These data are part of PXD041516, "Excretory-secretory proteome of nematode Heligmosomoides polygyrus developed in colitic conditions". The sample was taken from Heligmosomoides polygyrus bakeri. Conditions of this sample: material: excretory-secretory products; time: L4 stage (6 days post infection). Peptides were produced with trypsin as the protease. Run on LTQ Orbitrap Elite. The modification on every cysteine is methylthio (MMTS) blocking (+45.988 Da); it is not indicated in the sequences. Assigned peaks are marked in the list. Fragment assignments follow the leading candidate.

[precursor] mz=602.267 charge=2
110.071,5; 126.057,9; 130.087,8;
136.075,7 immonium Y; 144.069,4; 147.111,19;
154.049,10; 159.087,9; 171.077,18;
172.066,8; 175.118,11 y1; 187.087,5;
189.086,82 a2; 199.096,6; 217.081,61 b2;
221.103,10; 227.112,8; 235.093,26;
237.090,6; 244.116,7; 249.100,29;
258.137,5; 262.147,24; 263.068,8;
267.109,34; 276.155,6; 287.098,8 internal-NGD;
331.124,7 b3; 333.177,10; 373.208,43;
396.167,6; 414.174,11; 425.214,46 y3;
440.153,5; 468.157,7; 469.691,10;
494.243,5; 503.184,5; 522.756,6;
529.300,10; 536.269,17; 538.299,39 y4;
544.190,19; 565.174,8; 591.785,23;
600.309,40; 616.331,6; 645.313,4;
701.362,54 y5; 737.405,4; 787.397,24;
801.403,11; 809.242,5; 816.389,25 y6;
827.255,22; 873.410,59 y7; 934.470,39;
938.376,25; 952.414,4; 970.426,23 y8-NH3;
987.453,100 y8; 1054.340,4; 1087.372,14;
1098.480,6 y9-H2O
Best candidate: SENGDYLYSR
Probability correct: 99%
Theoretical neutral mass: 1202.5204 Da; Backbone bonds with an ion: 7 of 9; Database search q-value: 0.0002; Source protein: Salivary lipocalin (HPBE_LOCUS12872, A0A183FWN8); Organism: Heligmosomoides polygyrus; Order not shown by the fragments: S1-E2, Y8-S9